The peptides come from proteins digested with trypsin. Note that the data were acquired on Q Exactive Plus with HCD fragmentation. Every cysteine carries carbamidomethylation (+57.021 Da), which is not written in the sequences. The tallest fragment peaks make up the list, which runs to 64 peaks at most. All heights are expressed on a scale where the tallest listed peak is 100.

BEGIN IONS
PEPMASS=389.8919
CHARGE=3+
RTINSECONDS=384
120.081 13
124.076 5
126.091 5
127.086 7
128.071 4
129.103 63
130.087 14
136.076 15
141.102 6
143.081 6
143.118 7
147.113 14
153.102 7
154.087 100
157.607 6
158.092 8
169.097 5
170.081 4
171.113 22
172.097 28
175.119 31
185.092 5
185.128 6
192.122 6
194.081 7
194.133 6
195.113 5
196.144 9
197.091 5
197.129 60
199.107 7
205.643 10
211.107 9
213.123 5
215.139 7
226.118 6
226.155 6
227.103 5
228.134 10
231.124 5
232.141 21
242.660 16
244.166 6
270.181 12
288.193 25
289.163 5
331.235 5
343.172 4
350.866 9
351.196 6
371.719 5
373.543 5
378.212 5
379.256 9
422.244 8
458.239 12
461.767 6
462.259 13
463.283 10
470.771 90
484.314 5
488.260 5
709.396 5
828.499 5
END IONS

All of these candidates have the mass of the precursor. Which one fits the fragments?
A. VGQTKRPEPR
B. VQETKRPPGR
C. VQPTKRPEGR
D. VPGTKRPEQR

VQPTKRPEGR, option C. b and y ions that find a matching peak: 1 for A, 5 for B, 7 for C and 2 for D.

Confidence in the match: very high
Annotation: 158.092 -> y1-NH3; 175.119 -> y1; 211.107 -> b2-NH3; 228.134 -> b2; 232.141 -> y2; 343.172 -> y3-H2O; 371.719 -> y6^2; 422.244 -> y7^2; 458.239 -> y4; 461.767 -> y8-H2O^2; 462.259 -> y8-NH3^2; 470.771 -> y8^2; 709.396 -> int PTKRPE